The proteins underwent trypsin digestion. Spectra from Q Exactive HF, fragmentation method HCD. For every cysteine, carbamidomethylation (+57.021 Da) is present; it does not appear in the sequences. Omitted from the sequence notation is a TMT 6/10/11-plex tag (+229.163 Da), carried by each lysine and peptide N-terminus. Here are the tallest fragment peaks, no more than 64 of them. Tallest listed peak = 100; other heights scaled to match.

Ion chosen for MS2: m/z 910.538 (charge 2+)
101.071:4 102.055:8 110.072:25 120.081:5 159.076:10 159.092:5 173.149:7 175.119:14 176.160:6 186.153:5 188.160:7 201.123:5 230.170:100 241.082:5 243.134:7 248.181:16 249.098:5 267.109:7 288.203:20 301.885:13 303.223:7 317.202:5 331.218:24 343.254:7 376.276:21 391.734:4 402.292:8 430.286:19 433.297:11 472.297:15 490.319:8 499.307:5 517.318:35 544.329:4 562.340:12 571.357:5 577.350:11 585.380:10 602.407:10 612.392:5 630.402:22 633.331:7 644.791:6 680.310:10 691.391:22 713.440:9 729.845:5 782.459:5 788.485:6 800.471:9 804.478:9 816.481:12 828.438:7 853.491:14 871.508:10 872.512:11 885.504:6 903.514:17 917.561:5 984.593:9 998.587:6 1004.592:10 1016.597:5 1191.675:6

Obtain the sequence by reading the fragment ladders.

The 2+ precursor ion, m/z 910.538, has neutral mass 1819.061 Da.

Starting from water plus a proton (19.018), the y series reads from the C-terminus:
y1 376.276: +357.258 = K(+229.16)
y2 490.319: +114.043 = N
y3 577.350: +87.031 = S
y4 691.391: +114.041 = N
y5 804.478: +113.087 = L/I
y6 917.561: +113.083 = L/I
y7 1004.592: +87.031 = S
From the last y ion to the intact peptide (MH+): 815.48 = a gap that this step does not resolve

b series read N-terminus first; origin at a proton (1.007):
b1 331.218: +330.211 = T with the terminal +229.16
b2 430.286: +99.068 = V
b3 517.318: +87.032 = S
b4 630.402: +113.084 = L/I
b5 816.481: +186.079 = W
b6 903.514: +87.033 = S
b7 1016.597: +113.083 = L/I

Matched to TVSLWSLINSNK, 1819.061 Da calc. The mass differences alone cannot distinguish L from I.

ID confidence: high
Explained peaks: 159.092 immonium W | 230.170 cleaved tag | 303.223 a1 | 331.218 b1 | 376.276 y1 | 402.292 a2 | 430.286 b2 | 490.319 y2 | 499.307 b3-H2O | 517.318 b3 | 577.350 y3 | 602.407 a4 | 612.392 b4-H2O | 630.402 b4 | 691.391 y4 | 788.485 a5 | 804.478 y5 | 816.481 b5 | 885.504 b6-H2O | 903.514 b6 | 917.561 y6 | 998.587 b7-H2O | 1004.592 y7 | 1016.597 b7